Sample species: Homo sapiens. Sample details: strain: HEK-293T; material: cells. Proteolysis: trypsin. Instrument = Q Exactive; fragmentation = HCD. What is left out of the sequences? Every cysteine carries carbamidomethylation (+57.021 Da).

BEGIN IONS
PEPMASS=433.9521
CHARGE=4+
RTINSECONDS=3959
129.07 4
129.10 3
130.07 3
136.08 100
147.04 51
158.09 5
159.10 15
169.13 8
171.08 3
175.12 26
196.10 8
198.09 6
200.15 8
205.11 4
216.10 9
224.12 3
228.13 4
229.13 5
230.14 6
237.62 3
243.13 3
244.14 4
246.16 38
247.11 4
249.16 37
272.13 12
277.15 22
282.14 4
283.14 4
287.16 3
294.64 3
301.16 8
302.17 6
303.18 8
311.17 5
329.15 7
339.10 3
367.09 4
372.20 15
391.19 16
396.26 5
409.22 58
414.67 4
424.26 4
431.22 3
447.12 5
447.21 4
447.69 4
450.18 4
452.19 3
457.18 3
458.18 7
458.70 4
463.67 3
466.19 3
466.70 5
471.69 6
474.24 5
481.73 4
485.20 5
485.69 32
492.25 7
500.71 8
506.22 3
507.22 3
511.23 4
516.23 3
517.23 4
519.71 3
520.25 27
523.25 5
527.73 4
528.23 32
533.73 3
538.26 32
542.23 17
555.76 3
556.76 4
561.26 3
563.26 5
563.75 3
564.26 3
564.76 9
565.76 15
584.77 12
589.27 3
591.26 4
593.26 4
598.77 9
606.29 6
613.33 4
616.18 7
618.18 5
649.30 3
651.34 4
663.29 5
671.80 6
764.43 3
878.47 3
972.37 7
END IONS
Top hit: not identified